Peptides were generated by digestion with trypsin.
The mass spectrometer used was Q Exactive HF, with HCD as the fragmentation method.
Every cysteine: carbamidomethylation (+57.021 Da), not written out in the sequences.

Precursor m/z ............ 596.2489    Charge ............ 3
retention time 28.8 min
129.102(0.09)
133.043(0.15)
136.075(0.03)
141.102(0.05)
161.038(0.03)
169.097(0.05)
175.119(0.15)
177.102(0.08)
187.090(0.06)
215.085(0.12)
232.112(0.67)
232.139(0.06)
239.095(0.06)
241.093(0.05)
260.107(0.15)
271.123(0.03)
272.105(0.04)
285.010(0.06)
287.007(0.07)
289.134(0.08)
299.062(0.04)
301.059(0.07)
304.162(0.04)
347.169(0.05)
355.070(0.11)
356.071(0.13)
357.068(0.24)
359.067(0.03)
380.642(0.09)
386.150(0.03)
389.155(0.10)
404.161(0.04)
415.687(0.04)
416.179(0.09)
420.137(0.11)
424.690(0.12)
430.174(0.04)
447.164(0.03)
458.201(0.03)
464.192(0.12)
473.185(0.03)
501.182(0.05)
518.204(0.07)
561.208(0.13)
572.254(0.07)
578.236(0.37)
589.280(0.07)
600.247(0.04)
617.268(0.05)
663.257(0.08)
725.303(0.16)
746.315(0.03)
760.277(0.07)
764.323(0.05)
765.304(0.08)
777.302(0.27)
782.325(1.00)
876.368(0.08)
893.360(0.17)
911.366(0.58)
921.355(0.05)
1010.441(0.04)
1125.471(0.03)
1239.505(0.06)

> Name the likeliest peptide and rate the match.
CVCKDNVEGFNCER (confident)

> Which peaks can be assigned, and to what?
133.043 = a1, 175.119 = y1, 232.112 = a2, 260.107 = b2, 289.134 = internal-CK, 304.162 = y2, 380.642 = b6-NH3^2+, 389.155 = b6^2+, 404.161 = internal-CKD, 420.137 = b3, 430.174 = b7-NH3^2+, 447.164 = y3-NH3, 464.192 = y3, 518.204 = internal-CKDN, 561.208 = y4-NH3, 578.236 = y4, 663.257 = b5, 725.303 = y5, 760.277 = b6-NH3, 764.323 = y12^2+, 765.304 = y6-NH3, 777.302 = b6, 782.325 = y6, 876.368 = b7, 893.360 = y7-H2O, 911.366 = y7, 1010.441 = y8, 1239.505 = y10

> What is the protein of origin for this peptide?
Laminin subunit gamma-1 (A0A8D1DTR8), residues 462 to 475 (other genes whose proteins hold it: 3).

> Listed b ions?
b2, b3, b5, b6 and b7.

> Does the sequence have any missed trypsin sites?
1 altogether: after K4.

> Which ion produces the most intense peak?
m/z 782.325, ion y6, the last 6 residues (GFNCER), charge 1+.